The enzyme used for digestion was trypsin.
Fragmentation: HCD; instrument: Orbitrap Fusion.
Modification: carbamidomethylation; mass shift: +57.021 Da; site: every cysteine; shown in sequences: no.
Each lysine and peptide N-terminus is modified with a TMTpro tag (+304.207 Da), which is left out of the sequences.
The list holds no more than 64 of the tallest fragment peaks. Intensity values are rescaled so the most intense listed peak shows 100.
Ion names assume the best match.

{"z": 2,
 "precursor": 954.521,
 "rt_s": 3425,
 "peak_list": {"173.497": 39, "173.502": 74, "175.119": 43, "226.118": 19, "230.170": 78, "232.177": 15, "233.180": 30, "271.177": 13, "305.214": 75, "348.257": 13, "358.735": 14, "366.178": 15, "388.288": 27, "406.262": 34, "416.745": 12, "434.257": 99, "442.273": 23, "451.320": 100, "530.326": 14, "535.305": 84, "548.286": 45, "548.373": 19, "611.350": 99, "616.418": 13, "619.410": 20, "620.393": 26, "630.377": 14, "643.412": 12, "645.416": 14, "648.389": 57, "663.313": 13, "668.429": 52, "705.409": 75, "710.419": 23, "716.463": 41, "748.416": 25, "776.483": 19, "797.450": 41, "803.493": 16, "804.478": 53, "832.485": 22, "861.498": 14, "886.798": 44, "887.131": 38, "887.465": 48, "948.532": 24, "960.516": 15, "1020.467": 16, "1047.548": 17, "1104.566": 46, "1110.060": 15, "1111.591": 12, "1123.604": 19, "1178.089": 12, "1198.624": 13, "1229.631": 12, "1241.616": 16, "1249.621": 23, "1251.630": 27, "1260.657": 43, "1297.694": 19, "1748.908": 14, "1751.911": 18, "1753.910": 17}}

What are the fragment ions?
305.214  intact tag
406.262  a1
434.257  b1
451.320  y1
535.305  b2
611.350  y2
620.393  a3
630.377  b3-H2O
648.389  b3
705.409  b4
710.419  y3
776.483  a5
797.450  y4
804.478  b5
861.498  b6
948.532  b7
960.516  y5
1047.548  y6
1104.566  y7
1111.591  b8
1198.624  b9
1260.657  y9
1297.694  b10

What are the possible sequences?
ETIGVGSYSVCK
Conf.: 99%

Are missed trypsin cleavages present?
Zero missed sites.

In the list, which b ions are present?
b1, b2, b3, b4, b5, b6, b7, b8, b9 and b10.

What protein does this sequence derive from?
Ribosomal protein S6 kinase alpha-1 (Rps6ka1, Q63531), residues 422 to 433.

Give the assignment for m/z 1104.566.
The peak at m/z 1104.566 comes from y7, that is, the last 7 residues (GSYSVCK), charge 1+.